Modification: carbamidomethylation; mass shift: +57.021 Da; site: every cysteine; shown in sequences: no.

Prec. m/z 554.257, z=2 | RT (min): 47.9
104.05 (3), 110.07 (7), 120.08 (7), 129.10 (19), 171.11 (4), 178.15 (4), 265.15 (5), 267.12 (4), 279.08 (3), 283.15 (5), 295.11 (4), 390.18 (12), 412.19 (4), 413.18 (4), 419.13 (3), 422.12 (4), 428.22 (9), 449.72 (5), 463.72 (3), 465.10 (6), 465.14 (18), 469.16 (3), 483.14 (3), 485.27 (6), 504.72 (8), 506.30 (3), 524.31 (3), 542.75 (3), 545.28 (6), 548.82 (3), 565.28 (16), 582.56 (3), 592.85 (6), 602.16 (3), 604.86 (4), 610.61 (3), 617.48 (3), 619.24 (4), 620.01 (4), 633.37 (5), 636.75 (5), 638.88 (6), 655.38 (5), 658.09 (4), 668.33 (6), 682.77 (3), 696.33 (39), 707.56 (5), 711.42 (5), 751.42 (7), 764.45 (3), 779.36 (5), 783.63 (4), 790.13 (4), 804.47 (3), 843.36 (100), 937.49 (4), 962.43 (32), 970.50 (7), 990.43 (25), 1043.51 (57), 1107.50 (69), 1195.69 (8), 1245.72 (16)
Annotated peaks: 843.36 (b7) | 1107.50 (prec) | 696.33 (b6) | 962.43 (a8) | 990.43 (b8) | 565.28 (b5) | 428.22 (b4) | 120.08 (F immonium) | 110.07 (H immonium) | 668.33 (a6) | 265.15 (y2) | 283.15 (b5 2+) | 779.36 (b7-CH4SO) | 413.18 (b7-H2O 2+) | 412.19 (y3) | 104.05 (M immonium)
Candidates, best first: {"RVGDHMM(+15.99)FV": "confident"}
Theoretical neutral mass: 1106.5001 Da
Share of listed intensity explained: 52%
Cleavages seen: 5 of 8
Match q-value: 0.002

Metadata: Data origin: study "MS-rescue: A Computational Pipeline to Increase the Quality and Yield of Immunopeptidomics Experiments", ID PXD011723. Sample origin: Homo sapiens. Immunopeptidomics of the Jurkat T-cell leukemia line, in which HLA class I peptides were isolated after cell lysis with different detergents at concentrations above or below their critical micelle concentration. The data serve to test a computational pipeline that refines peptide-spectrum assignment using the HLA allele binding specificities of the cell line. Was there a digestion step? No, the peptides were measured without protease treatment. The spectra were recorded on Orbitrap Fusion Lumos.